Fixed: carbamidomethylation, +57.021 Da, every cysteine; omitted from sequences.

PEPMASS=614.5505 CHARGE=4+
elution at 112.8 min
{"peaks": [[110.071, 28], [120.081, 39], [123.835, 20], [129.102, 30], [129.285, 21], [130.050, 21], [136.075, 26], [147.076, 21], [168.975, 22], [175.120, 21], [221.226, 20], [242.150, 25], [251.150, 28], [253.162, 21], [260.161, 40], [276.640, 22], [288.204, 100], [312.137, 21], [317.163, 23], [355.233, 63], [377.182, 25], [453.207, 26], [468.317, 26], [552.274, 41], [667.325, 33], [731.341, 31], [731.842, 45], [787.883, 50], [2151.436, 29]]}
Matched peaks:
  175.120 y(1)
  288.204 y(2)
  731.341 y(12)(2+)
  787.883 y(13)(2+)
  251.150 b(2)
  453.207 b(4)
  552.274 b(5)
  276.640 b(5)(2+)
  377.182 b(7)(2+)
  242.150 QL internal
  110.071 immonium H
  731.842 y(12)(2+) iso1
Top candidate: HLSDVNSQLEGERDTEELDLR, high
Modifications: none | Elemental formula: C100H163N31O41 | Theoretical neutral mass: 2454.1623 Da | Error: +4.3 ppm | Bond coverage: 8 of 20 | Protein match: Uncharacterized protein (LOC112293626, A0A2K1J972) | Protein positions: 102-122 | Observed mass: 2454.173 Da | Order not fixed by the main ion series: H1-L2, S3-D4, N6-S7, E10-D19

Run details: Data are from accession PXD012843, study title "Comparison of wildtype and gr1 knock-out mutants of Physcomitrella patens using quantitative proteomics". The material is from Physcomitrium patens. The digestion used trypsin. Spectra from Q Exactive, fragmentation method HCD.